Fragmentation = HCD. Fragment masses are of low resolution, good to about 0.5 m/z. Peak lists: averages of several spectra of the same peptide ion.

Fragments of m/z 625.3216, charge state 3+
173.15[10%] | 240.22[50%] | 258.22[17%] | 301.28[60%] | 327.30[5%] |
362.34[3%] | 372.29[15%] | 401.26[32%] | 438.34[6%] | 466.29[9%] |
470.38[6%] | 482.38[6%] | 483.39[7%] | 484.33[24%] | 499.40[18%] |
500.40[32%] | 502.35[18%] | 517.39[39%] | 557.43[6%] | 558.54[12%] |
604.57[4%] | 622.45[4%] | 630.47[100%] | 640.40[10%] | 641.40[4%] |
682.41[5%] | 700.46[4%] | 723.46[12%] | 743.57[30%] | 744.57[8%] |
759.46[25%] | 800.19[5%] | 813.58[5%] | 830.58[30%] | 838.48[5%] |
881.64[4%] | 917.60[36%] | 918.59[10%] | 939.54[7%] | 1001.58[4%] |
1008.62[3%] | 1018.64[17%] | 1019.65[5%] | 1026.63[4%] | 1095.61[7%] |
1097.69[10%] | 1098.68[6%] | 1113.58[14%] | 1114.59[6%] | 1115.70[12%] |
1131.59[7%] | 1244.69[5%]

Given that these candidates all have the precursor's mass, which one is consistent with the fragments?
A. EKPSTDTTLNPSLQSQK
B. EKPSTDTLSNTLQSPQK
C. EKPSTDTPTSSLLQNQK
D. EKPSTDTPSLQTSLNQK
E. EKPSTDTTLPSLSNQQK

It is C, EKPSTDTPTSSLLQNQK.

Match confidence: 99%
Ion assignments: 240.22 b2-H2O, 258.22 b2, 327.30 a3, 372.29 y3-NH3 or y6^2, 470.38 b9-H2O^2, 499.40 y4-H2O, 517.39 y4, 557.43 b11-H2O^2, 558.54 y10^2, 630.47 y5, 640.40 b6-H2O, 743.57 y6, 744.57 y6+i, 759.46 b7, 800.19 y15-H2O^2, 813.58 y7-NH3, 830.58 y7, 838.48 b8-H2O, 917.60 y8, 918.59 y8+i, 939.54 b9-H2O, 1001.58 y9-NH3, 1018.64 y9, 1019.65 y9+i, 1026.63 b10-H2O, 1097.69 y10-H2O, 1113.58 b11-H2O, 1115.70 y10, 1131.59 b11, 1244.69 b12